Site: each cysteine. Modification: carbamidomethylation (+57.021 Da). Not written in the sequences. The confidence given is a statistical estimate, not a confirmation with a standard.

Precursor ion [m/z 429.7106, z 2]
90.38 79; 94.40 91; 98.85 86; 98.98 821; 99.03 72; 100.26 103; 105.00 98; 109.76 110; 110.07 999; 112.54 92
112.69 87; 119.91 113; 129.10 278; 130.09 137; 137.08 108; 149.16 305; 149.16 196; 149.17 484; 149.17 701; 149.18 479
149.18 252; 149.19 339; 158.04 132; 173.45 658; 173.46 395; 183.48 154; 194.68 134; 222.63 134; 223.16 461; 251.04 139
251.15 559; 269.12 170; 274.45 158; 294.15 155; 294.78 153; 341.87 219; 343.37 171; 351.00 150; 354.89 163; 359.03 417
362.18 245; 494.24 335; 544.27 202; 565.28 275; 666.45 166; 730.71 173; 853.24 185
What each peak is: 110.07 imm. H | 251.15 b(2) | 223.16 a(2) | 494.24 b(4) | 129.10 y(1)-18 | 565.28 b(5) | 362.18 b(3)-18 | 544.27 y(5)-64 | 294.15 y(2) | 130.09 y(1)-17
Rank 1: HLENAM[Oxidation]K
Est. probability: 95%
Mods: oxidation on M6; Calculated monoisotopic mass: 857.4065 Da; Backbone bonds with an ion: 3 of 6; From protein: ABC transporter, solute-binding protein (potD, D5RAM6); Residues: 267-273; Taxon: Fusobacterium nucleatum

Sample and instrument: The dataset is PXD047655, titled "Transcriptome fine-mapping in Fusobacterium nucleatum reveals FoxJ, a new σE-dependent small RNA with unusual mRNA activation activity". The sample derives from Fusobacterium nucleatum subsp. nucleatum ATCC 23726. Sample details: strain: ATCC 23726; material: cells; genome: NZ_CP028109.1. The enzyme used for digestion was trypsin. Spectra from Orbitrap Fusion, fragmentation method HCD.